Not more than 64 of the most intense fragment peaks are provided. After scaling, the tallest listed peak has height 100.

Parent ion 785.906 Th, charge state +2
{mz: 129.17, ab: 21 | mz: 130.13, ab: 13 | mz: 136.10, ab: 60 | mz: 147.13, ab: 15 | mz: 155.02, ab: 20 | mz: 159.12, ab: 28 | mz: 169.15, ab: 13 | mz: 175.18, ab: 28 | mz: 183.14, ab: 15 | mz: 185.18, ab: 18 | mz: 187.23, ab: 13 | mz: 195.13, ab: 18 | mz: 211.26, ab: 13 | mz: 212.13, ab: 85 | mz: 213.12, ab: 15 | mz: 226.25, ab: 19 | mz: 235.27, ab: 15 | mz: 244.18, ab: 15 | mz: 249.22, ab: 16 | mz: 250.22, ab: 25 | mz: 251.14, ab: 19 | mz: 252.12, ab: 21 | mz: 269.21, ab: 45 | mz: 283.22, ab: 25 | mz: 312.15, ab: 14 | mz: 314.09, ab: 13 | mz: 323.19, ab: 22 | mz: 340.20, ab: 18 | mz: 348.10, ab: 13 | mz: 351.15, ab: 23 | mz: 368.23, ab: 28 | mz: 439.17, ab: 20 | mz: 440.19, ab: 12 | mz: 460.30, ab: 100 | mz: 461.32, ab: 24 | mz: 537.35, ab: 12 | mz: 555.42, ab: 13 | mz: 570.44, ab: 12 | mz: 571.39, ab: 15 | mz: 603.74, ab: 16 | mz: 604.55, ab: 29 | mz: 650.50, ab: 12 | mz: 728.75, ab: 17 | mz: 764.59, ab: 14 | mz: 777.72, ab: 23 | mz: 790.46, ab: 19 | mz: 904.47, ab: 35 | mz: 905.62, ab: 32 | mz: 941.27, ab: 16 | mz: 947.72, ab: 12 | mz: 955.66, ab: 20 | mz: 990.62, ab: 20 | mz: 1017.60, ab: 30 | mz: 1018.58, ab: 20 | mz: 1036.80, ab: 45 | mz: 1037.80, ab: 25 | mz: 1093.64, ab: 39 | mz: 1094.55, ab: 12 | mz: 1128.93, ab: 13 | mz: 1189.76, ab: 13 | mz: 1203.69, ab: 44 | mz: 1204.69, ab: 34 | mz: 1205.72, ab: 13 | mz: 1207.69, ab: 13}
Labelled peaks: y1 +K = 147.13; y2 +C = 250.22; y4 +PL = 460.30; y7 +TTQ = 790.46; y8 +N = 904.47; y9 +L = 1017.60; y10 +W = 1203.69; b2 +NP = 212.13; b3 +G = 269.21; b4 +V = 368.23; y1-18 = 129.17; y5-18 = 570.44; b2-17 = 195.13; b3-17 = 252.12; b4-17 = 351.15; b5-17 = 537.35; b10-18 = 1093.64; a4 = 340.20; immonium W = 159.12; y4 iso1 = 461.32; y9 iso1 = 1018.58; y10 iso1 = 1204.69
Top candidate: NPGVWLNTTQPLCK (prob. 0.99)
Elemental formula: C70H111N19O20S | Bonds covered: 9 of 13 | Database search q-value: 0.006 | Source protein: Methyl-CpG-binding domain protein 3 (MBD3, O95983) | Protein positions: 203-216 | Organism: Homo sapiens | Observed mass: 1569.797 Da

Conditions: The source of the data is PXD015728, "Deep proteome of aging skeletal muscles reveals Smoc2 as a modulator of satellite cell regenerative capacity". The biological material was derived from Homo sapiens. Proteins were cut into peptides with trypsin. Run on Orbitrap Fusion Lumos. Expect fragment mass errors of up to 0.5 m/z.